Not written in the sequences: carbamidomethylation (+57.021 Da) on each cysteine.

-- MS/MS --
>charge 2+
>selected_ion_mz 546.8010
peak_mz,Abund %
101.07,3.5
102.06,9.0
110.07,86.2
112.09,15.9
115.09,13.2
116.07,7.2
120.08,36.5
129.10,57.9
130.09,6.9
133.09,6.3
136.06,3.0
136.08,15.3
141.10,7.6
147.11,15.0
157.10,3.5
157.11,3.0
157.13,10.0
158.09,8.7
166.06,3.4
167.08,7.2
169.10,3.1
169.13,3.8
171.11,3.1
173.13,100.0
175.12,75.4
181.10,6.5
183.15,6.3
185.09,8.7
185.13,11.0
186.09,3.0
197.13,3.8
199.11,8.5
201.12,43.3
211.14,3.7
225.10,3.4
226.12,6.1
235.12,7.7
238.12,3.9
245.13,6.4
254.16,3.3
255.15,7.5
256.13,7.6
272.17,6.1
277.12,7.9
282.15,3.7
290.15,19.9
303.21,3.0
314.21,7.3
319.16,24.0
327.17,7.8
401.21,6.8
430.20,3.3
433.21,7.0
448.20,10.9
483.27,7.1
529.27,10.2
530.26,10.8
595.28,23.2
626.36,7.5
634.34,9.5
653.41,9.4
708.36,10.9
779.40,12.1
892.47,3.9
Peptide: SLLAIFEGDK
Conf.: confident
Modifications: none
Molecular formula: C50H81N11O16
Calculated monoisotopic mass: 1091.5863 Da
Bond coverage: 7 of 9
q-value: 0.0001
Source protein: Adenylate kinase (adk-1, Q9HE76)
Protein's organism: Neurospora crassa
Residues whose order the peaks leave open: S1-L2, G8-D9
Peak assignments:
147.11  y1
319.16  y3
448.20  y4
595.28  y5
708.36  y6
779.40  y7
892.47  y8
201.12  b2
314.21  b3
129.10  y1-H2O
130.09  y1-NH3
430.20  y4-H2O
173.13  a2
102.06  immonium E
120.08  immonium F

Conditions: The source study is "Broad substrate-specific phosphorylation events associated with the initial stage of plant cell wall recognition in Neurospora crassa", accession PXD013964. The biological source of the sample is Neurospora crassa. Proteins were subjected to digestion with trypsin. Instrument = Q Exactive.